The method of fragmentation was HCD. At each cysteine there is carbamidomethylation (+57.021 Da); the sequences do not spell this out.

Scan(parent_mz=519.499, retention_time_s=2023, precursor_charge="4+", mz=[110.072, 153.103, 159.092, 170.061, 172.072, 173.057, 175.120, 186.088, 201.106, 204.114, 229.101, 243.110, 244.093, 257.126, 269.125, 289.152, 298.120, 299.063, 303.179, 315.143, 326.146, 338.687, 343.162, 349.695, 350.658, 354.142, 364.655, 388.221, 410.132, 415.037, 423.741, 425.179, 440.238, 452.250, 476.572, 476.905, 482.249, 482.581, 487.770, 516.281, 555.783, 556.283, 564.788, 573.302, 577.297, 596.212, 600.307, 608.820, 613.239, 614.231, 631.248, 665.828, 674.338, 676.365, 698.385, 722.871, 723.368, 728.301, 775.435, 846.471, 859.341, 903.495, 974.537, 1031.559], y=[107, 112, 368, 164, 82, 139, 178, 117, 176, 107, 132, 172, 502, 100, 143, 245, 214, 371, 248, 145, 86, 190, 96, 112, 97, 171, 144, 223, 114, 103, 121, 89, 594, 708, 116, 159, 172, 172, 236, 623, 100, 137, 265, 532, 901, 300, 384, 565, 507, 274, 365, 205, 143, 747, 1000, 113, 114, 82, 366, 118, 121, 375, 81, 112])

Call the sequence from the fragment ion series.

The precursor is at m/z 519.499, its charge is 4+, and its neutral mass is 2073.967 Da.

Series: y; read from: C-terminus; start: water plus a proton (19.018):
y1 175.120: +156.102 = R
y2 303.179: +128.059 = Q
y3 440.238: +137.059 = H
y4 577.297: +137.059 = H
y5 676.365: +99.068 = V
y6 775.435: +99.070 = V
y7 846.471: +71.036 = A
y8 903.495: +57.024 = G
y9 974.537: +71.042 = A
y10 1031.559: +57.022 = G
MH+ - last y ion: 1043.42 = a gap, not read here

b series, N-terminal end first, starting from the mass of a proton (1.007):
b2 315.143: +314.136 = perhaps Q + W (order unknown)
b ion 631.248: +316.105 = a gap, not read here
b ion 728.301: +97.053 = P
b ion 859.341: +131.040 = M

From b 859.341, y 1031.559 and the neutral mass: 185.08 = perhaps A + N, or G + Q (order unknown)

Result: <gap 314.136><gap 316.105>PM<gap 185.08>GAGAVVHHQR, incomplete where a mass is shown.

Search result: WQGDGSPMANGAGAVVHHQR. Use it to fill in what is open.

WQ weighs 314.138, for the gap of 314.136.
GDGS weighs 316.102, for the gap of 316.105.
AN weighs 185.080, for the gap of 185.08.
The peptide's calculated mass is 2073.955 Da.

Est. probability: 0.99
Assigned peaks:
110.072,immonium H
159.092,immonium W
172.072,internal-NG
173.057,internal-GD
175.120,y1
186.088,internal-QG
201.106,internal-PM-CO
229.101,internal-PM
243.110,internal-ANG
257.126,internal-GAGA
289.152,y4 2+
298.120,b2-NH3
303.179,y2
315.143,b2
338.687,y5 2+
388.221,y6 2+
423.741,y7 2+
440.238,y3
452.250,y8 2+
482.249,y14 3+
482.581,y14 3+ isotope
487.770,y9 2+
516.281,y10 2+
564.788,y11-NH3 2+
573.302,y11 2+
577.297,y4
600.307,y12-NH3 2+
608.820,y12 2+
613.239,b6-H2O
631.248,b6
665.828,y13-NH3 2+
674.338,y13 2+
676.365,y5
722.871,y14 2+
723.368,y14 2+ isotope
728.301,b7
775.435,y6
846.471,y7
859.341,b8
903.495,y8
974.537,y9
1031.559,y10